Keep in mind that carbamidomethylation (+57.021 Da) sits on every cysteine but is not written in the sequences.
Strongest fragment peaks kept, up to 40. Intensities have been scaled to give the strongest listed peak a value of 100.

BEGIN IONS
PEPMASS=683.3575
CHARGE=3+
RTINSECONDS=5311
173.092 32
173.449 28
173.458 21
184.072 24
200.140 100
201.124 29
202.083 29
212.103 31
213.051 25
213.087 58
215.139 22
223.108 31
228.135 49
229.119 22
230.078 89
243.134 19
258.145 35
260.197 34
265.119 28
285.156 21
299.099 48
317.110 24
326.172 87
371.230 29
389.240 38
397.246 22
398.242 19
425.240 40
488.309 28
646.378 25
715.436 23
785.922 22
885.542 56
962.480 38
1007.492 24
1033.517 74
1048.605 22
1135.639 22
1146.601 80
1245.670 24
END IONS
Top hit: ATGTFPDLVLANSDEKLEK
Confidence: probable
Modified residues: none
Formula: C90H146N22O32
Calculated monoisotopic mass: 2047.0474 Da
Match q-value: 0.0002
Protein: Uncharacterized protein (HMPREF0397_0962, D5RCM7)
Location: 72-90
Taxon: Fusobacterium nucleatum
Interpreted peaks: b2 = 173.09, b3-H2O = 212.10, y2-H2O = 258.15, int. NSD-H2O = 299.10, int. NSD = 317.11, int. PDL = 326.17, y3-H2O = 371.23, y3 = 389.24, int. VLAN = 398.24, int. PDLV = 425.24, y5 = 646.38, y14++ = 785.92, y8 = 962.48, y9 = 1033.52, y10 = 1146.60, y11 = 1245.67

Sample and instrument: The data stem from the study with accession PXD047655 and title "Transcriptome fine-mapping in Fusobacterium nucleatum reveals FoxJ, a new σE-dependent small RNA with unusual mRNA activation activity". The specimen is from Fusobacterium nucleatum subsp. nucleatum ATCC 23726. Sample conditions: strain: ATCC 23726; material: cells; genome: NZ_CP028109.1. For digestion, trypsin was used. Spectra from Orbitrap Fusion, fragmentation method HCD.